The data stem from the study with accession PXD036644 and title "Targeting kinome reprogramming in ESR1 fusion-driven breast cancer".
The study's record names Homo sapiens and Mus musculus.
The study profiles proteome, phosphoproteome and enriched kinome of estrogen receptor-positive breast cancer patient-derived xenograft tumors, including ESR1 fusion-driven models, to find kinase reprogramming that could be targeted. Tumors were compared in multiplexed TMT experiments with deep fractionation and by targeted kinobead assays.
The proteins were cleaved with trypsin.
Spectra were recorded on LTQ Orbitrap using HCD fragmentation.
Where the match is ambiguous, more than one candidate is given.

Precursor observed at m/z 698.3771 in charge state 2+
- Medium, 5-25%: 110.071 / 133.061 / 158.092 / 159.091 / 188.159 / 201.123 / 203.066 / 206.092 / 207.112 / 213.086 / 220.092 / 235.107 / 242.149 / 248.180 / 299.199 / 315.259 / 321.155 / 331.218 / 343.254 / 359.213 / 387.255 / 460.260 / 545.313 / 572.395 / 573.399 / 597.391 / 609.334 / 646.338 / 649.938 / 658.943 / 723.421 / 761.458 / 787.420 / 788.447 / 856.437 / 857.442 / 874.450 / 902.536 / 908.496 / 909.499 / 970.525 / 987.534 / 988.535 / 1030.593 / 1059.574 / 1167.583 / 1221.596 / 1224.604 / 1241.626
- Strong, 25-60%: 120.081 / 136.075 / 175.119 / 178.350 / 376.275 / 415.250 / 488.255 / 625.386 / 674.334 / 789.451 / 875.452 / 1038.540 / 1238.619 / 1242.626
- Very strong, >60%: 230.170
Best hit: [TMT6plex]-EEWISLAYR (confidence 99%)
Modifications: a TMT 6/10/11-plex tag on the N-terminus
Calculated monoisotopic mass: 1394.7397 Da
Mass error: -0.0 ppm
Explained intensity: 36%
Source protein: Alpha-1,2-mannosyltransferase ALG9 (ALG9, Q9H6U8)
Residues: 556-564
Taxon: Homo sapiens
Neutral mass: 1394.740 Da
Peak identities:
  175.119 y1
  609.334 y5
  908.496 y7
  359.213 b1
  488.255 b2
  674.334 b3
  787.420 b4
  874.450 b5
  987.534 b6
  158.092 y1-NH3
  321.155 y2-NH3
  856.437 b5-H2O
  331.218 a1
  460.260 a2
  646.338 a3
  136.075 immonium Y
  159.091 immonium W
  230.170 intact tag